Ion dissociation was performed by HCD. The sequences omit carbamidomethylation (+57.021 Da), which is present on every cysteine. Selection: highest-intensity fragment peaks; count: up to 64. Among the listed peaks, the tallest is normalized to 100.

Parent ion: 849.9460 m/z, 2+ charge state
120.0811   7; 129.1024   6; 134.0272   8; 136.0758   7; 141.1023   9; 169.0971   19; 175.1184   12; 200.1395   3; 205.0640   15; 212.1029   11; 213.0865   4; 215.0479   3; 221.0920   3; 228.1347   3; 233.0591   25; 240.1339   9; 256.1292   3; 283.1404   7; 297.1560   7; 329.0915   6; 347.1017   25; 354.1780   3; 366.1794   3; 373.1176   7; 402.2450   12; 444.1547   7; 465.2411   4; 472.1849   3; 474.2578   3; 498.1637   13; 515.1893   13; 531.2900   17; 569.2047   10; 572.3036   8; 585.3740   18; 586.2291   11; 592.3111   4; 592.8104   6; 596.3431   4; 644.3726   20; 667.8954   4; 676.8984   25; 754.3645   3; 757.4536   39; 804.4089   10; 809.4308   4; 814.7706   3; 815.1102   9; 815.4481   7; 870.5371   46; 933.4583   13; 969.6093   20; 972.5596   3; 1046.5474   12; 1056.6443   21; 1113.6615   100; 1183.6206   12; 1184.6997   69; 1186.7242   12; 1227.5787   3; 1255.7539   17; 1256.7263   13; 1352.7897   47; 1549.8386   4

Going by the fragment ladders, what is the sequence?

The precursor is at m/z 849.9460, its charge is 2+, and its neutral mass is 1697.877 Da.

We read the y series from the C-terminus, starting from water plus a proton (19.018):
y1 175.1184: +156.1006 = R
y3 402.2450: +227.1266 = maybe A + R, or L/I + N, or Q + V; order not shown
y4 531.2900: +129.0450 = E
y5 644.3726: +113.0826 = L/I
y6 757.4536: +113.0810 = L/I
y7 870.5371: +113.0835 = L/I
y8 969.6093: +99.0722 = V
y9 1056.6443: +87.0350 = S
y10 1113.6615: +57.0172 = G
y11 1184.6997: +71.0382 = A
y13 1352.7897: +168.0900 = maybe A + P; order not shown
From the final y ion to the full peptide (MH+): 346.10 = maybe C(+57.02) + W; order not shown

b-ion ladder, read starting at the N-terminus, from a single proton (1.007):
b? 347.1017: +346.0944 = maybe C(+57.02) + W; order not shown
b? 444.1547: +97.0530 = P
b? 515.1893: +71.0346 = A
b? 586.2291: +71.0398 = A

Reading, N- to C-terminus: (346.0944 Da)PAAGSVLLLE(227.1266 Da)R (unresolved stretches are given as masses). L stands for leucine or isoleucine, which have the same mass.

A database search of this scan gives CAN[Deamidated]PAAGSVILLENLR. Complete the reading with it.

346.0944 = C[Carbamidomethyl]AN[Deamidated] (calculated 346.095)
227.1266 = NL (calculated 227.127)
Peptide mass: 1697.877 Da (calculated).

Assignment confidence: confident, 99%
Fragment assignments:
m/z 141.1023: internal PA-28
m/z 169.0971: internal PA
m/z 175.1184: y1
m/z 200.1395: internal NL-28
m/z 213.0865: internal N[Deamidated]P
m/z 228.1347: internal NL
m/z 240.1339: internal PAA
m/z 297.1560: internal PAAG
m/z 329.0915: b3-18
m/z 347.1017: b3
m/z 402.2450: y3
m/z 444.1547: b4
m/z 498.1637: b5-17
m/z 515.1893: b5
m/z 531.2900: y4
m/z 569.2047: b6-17
m/z 586.2291: b6
m/z 644.3726: y5
m/z 667.8954: y13-18^2
m/z 676.8984: y13^2
m/z 757.4536: y6
m/z 870.5371: y7
m/z 969.6093: y8
m/z 1056.6443: y9
m/z 1113.6615: y10
m/z 1184.6997: y11
m/z 1352.7897: y13